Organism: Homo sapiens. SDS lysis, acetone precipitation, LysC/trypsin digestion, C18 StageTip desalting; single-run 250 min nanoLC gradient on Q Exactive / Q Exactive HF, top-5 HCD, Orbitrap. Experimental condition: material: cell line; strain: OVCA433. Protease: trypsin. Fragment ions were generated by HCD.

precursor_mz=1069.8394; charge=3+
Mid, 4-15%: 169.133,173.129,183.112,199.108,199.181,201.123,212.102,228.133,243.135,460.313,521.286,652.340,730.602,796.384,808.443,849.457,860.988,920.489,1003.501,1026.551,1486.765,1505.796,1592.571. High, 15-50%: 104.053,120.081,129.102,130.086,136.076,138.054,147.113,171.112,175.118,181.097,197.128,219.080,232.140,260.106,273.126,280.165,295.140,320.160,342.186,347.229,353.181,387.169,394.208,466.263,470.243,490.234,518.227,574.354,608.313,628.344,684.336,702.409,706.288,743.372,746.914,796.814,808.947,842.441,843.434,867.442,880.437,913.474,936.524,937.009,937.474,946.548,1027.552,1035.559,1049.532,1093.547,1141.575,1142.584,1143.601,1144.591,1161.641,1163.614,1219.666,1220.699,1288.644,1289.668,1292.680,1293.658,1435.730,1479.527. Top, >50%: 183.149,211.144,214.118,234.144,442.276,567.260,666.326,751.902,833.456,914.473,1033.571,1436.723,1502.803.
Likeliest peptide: AM(+15.99)EGLGMDEGDGEGNILPIMQSIMQNLLSK [secure]
PTMs: oxidation on M2; Elemental formula: C133H223N35O48S4; Explained intensity: 30%; Bond coverage: 17 of 29; Protein match: Peroxisomal biogenesis factor 19 (PEX19, P40855); Organism: Homo sapiens; Order taken from the database: A1-M2, E3-L5, G6-M7, D8-N15, P18-I19
Fragment ions: 104.053 M immonium | 129.102 y1-H2O | 130.086 y1-NH3 | 147.113 y1 | 219.080 b2 | 228.133 internal-GLG | 234.144 y2 | 342.186 internal-PIM | 347.229 y3 | 460.313 y4 | 470.243 internal-PIMQ | 490.234 a5 | 518.227 b5 | 574.354 y5 | 702.409 y6 | 706.288 b7 | 751.902 y13²⁺ | 808.443 y14²⁺ | 833.456 y7 | 946.548 y8 | 1033.571 y9 | 1144.591 y10-NH3 | 1161.641 y10 | 1292.680 y11 | 1479.527 b15 | 1502.803 y13